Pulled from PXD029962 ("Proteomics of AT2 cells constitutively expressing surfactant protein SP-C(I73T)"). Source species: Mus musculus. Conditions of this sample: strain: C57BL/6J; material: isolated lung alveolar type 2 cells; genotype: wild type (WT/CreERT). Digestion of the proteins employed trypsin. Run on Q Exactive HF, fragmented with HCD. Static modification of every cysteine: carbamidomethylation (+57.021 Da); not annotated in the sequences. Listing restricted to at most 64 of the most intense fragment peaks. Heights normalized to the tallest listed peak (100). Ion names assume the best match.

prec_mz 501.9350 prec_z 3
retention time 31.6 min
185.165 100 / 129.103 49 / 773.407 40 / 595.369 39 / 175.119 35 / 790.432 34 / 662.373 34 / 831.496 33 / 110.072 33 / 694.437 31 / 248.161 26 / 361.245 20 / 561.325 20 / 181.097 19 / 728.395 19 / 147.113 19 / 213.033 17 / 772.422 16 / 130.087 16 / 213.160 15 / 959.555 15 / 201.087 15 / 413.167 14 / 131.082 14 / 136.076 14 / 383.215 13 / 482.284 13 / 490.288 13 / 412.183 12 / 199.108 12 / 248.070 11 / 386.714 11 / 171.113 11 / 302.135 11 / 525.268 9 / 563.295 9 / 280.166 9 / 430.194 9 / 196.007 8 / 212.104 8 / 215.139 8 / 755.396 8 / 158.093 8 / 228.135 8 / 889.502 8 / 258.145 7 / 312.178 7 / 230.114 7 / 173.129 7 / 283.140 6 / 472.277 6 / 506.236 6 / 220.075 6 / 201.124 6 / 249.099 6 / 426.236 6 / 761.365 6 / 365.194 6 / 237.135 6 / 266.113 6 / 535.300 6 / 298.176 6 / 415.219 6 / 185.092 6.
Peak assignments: 595.369 = y_5 | 175.119 = y_1 | 831.496 = y_7 | 110.072 = imm H | 694.437 = y_6 | 959.555 = y_8 | 383.215 = y_3 | 482.284 = y_4 | 248.070 = b_2 | 563.295 = internal PTVQH | 280.166 = internal PTV-H2O | 158.093 = y_1-NH3 | 312.178 = y_2 | 220.075 = a_2 | 426.236 = internal PTVQ | 365.194 = internal VQH | 298.176 = internal PTV
Potential peptides:
1. SCPTVQHVLVAHR	0.99
Modifications: only the fixed ones; Formula: C64H106N22O18S; Calculated monoisotopic mass: 1502.7776 Da; Error: +3.7 ppm; Bond coverage: 9 of 12; Protein match: Acetyl-coenzyme A synthetase 2-like, mitochondrial (Acss1, Q99NB1); Organism: Mus musculus; Order not shown by the fragments: S1-C2, P3-V5
Probably co-isolated: LVQTAELTK [z=2] - 147.113 = y_1 | 213.160 = b_2 | 248.161 = y_2 | 361.245 = y_3 | 490.288 = y_4 | 561.325 = y_5 | 662.373 = y_6 | 790.432 = y_7 | 889.502 = y_8